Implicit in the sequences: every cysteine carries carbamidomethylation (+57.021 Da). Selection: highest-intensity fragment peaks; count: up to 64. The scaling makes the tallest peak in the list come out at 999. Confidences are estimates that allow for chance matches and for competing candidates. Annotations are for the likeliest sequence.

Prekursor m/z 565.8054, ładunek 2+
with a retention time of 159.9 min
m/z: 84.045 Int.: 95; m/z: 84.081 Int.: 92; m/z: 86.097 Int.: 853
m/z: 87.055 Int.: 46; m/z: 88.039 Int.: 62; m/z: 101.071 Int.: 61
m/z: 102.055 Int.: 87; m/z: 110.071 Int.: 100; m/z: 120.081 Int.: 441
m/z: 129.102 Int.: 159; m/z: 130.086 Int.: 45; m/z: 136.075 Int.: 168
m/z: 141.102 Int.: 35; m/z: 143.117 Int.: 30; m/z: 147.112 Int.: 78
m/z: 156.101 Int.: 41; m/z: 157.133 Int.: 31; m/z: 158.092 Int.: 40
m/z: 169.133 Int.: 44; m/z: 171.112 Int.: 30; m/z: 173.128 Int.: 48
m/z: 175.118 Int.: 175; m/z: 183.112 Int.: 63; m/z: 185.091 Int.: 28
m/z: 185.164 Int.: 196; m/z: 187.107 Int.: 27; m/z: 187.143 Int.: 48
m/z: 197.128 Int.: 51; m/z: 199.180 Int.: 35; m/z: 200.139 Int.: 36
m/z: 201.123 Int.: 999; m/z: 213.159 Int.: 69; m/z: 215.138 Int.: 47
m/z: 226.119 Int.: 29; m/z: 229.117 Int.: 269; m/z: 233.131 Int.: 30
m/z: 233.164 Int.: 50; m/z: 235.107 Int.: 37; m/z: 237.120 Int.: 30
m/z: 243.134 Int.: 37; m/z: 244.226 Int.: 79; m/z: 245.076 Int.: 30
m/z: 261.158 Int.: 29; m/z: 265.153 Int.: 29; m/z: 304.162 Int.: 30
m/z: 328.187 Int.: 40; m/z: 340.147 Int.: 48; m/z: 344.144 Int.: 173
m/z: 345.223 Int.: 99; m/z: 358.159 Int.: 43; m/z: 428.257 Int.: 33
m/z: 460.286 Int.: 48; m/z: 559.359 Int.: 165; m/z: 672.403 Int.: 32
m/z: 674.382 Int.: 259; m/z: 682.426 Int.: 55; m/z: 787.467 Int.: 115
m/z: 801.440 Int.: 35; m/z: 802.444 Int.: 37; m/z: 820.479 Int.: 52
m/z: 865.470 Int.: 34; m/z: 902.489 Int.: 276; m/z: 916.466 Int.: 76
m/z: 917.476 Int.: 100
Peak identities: {"imm(L/I)": 86.097, "a1": 88.039, "y1-NH3": 158.092, "y1": 175.118, "VS internal": 187.107, "a2": 201.123, "b2": 229.117, "b3": 344.144, "y4": 460.286, "y5": 559.359, "y6": 674.382, "y7": 787.467, "y8": 902.489}
Proposed peptide: DIDIDVSVVR
Estimated confidence: 99%
Modified residues: none | Molecular formula: C48H83N13O18 | Theoretical neutral mass: 1129.5979 Da | Explained intensity: 51% | Bond coverage: 6 of 9 | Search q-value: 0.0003 | Species: Danio rerio | Precursor neutral mass: 1129.596 Da | Order not shown by the fragments: D1-I2, S7-V9
Likely co-fragmented peptide: VLDEIVDGLR [z=2] - b2 213.159, b3 328.187, y3 345.223, y6 672.403, y7 801.440, y8 916.466

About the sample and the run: Sample species: Danio rerio. Proteins were proteolysed with trypsin. Data were collected on Q Exactive.